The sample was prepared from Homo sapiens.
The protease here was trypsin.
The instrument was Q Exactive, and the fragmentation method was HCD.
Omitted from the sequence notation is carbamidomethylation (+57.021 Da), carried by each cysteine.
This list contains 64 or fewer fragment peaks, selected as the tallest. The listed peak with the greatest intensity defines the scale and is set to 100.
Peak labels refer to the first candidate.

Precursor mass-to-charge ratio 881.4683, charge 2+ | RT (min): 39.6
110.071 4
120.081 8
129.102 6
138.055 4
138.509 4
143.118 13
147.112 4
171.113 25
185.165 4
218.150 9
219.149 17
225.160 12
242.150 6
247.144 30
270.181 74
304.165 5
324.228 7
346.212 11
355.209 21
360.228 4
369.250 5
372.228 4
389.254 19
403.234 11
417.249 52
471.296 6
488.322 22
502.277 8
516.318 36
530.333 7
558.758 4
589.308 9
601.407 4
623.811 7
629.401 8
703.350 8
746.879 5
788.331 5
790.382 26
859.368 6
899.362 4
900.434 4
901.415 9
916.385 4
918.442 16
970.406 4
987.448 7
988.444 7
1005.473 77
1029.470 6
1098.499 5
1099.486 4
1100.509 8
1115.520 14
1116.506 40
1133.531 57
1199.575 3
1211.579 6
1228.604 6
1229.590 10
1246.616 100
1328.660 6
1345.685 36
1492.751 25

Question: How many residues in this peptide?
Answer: 16 residues in total.

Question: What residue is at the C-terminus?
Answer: The residue is lysine (K).

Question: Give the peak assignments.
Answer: 147.112 y1+ +K | 218.150 y2+ +A | 355.209 y3+ +H | 502.277 y4+ +F | 589.308 y5+ +S | 703.350 y6+ +N | 790.382 y7+ +S | 918.442 y8+ +Q | 1005.473 y9+ +S | 1133.531 y10+ +Q | 1246.616 y11+ +I | 623.811 y11++ | 1345.685 y12+ +V | 1492.751 y13+ +F | 746.879 y13++ | 171.113 b2+ +GI | 270.181 b3+ +V | 417.249 b4+ +F | 516.318 b5+ +V | 629.401 b6+ +I | 129.102 y1-H2O+ | 900.434 y8-H2O+ | 901.415 y8-NH3+ | 988.444 y9-NH3+ | 1115.520 y10-H2O+ | 1116.506 y10-NH3+ | 558.758 y10-NH3++ | 1228.604 y11-H2O+ | 1229.590 y11-NH3+ | 1328.660 y12-NH3+ | 143.118 a2+ | 389.254 a4+ | 488.322 a5+ | 601.407 a6+ | 219.149 internal VF-CO | 242.150 internal IQ | 247.144 internal VF | 346.212 internal VFV | 360.228 internal IVF | 110.071 imm. H | 120.081 imm. F

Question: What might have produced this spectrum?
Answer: {"GIVFVIQSQSNSFHAK": "99%"}

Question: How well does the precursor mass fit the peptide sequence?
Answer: Calc. m/z 881.4678, error +0.6 ppm.

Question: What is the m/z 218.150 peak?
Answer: The signal at m/z 218.150 corresponds to y2+, namely the last 2 residues (AK), charge 1+.

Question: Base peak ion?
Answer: You are looking at y11+ at m/z 1246.616, which corresponds to the last 11 residues (IQSQSNSFHAK), charge 1+.

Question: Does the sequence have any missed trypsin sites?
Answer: No missed cleavages.